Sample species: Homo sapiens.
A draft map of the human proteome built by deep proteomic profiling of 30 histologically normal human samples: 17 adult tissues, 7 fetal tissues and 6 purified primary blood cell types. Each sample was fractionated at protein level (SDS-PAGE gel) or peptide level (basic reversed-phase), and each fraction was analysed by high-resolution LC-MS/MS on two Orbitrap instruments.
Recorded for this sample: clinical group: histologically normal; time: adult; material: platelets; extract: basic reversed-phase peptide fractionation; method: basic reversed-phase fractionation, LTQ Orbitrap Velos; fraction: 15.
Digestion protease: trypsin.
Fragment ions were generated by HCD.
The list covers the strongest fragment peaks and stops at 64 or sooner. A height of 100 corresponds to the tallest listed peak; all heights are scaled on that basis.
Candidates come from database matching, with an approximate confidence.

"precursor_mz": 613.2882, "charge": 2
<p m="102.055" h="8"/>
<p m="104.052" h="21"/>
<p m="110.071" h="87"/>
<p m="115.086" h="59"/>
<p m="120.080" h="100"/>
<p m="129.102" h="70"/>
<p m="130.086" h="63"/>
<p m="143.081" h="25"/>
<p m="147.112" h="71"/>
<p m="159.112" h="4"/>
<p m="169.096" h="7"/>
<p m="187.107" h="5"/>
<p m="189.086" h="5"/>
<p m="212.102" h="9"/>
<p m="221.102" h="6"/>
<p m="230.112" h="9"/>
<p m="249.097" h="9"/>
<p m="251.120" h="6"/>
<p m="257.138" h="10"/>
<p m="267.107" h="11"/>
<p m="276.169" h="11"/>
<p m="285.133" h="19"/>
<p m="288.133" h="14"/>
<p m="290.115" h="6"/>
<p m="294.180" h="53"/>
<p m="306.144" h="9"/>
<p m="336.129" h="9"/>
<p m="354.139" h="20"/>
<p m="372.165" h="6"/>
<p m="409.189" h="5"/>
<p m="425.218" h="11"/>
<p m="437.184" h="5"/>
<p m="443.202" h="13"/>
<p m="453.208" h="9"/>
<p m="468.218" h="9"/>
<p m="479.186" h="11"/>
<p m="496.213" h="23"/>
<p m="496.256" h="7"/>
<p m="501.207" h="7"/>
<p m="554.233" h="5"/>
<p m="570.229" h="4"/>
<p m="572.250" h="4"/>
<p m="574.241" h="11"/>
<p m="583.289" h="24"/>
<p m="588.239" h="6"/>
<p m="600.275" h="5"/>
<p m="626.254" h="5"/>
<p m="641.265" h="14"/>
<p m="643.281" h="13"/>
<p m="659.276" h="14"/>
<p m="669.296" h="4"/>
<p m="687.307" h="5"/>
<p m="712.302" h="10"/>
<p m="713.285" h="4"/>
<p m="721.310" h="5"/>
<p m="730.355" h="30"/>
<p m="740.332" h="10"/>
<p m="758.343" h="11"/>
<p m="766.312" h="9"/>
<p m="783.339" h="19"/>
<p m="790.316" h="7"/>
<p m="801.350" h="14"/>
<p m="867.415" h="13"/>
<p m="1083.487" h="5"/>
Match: [Carbamyl]-VSEHFSAMFK
Estimated probability: 99%
Calculated mass: 1224.5597 Da
Intensity explained: 83%
Cleavages seen: 9 of 9
Source protein: Tubulin beta-1 chain (TUBB1, Q9H4B7)
Position in protein: 381-390
Precursor neutral mass: 1224.562 Da
Order not shown by the fragments: none
Peak assignments:
<p m="102.055" h="8"/> = imm E
<p m="104.052" h="21"/> = imm M
<p m="110.071" h="87"/> = imm H
<p m="115.086" h="59"/> = a1
<p m="120.080" h="100"/> = imm F
<p m="129.102" h="70"/> = y1-H2O
<p m="130.086" h="63"/> = y1-NH3
<p m="143.081" h="25"/> = b1
<p m="147.112" h="71"/> = y1
<p m="159.112" h="4"/> = n/a
<p m="169.096" h="7"/> = n/a
<p m="187.107" h="5"/> = n/a
<p m="189.086" h="5"/> = n/a
<p m="212.102" h="9"/> = b2-H2O
<p m="221.102" h="6"/> = n/a
<p m="230.112" h="9"/> = b2
<p m="249.097" h="9"/> = internal EH-H2O
<p m="251.120" h="6"/> = n/a
<p m="257.138" h="10"/> = internal HF-CO
<p m="267.107" h="11"/> = internal EH
<p m="276.169" h="11"/> = y2-H2O
<p m="285.133" h="19"/> = internal HF
<p m="288.133" h="14"/> = internal FSA-H2O
<p m="290.115" h="6"/> = internal SAM
<p m="294.180" h="53"/> = y2
<p m="306.144" h="9"/> = internal FSA
<p m="336.129" h="9"/> = internal SEH-H2O
<p m="354.139" h="20"/> = internal SEH
<p m="372.165" h="6"/> = internal HFS
<p m="409.189" h="5"/> = n/a
<p m="425.218" h="11"/> = y3
<p m="437.184" h="5"/> = internal FSAM
<p m="443.202" h="13"/> = internal HFSA
<p m="453.208" h="9"/> = n/a
<p m="468.218" h="9"/> = a4
<p m="479.186" h="11"/> = n/a
<p m="496.213" h="23"/> = b4
<p m="496.256" h="7"/> = y4
<p m="501.207" h="7"/> = internal SEHF
<p m="554.233" h="5"/> = n/a
<p m="570.229" h="4"/> = n/a
<p m="572.250" h="4"/> = n/a
<p m="574.241" h="11"/> = n/a
<p m="583.289" h="24"/> = y5
<p m="588.239" h="6"/> = n/a
<p m="600.275" h="5"/> = n/a
<p m="626.254" h="5"/> = n/a
<p m="641.265" h="14"/> = n/a
<p m="643.281" h="13"/> = b5
<p m="659.276" h="14"/> = n/a
<p m="669.296" h="4"/> = n/a
<p m="687.307" h="5"/> = n/a
<p m="712.302" h="10"/> = b6-H2O
<p m="713.285" h="4"/> = n/a
<p m="721.310" h="5"/> = n/a
<p m="730.355" h="30"/> = y6
<p m="740.332" h="10"/> = n/a
<p m="758.343" h="11"/> = n/a
<p m="766.312" h="9"/> = n/a
<p m="783.339" h="19"/> = b7-H2O
<p m="790.316" h="7"/> = n/a
<p m="801.350" h="14"/> = b7
<p m="867.415" h="13"/> = y7
<p m="1083.487" h="5"/> = y9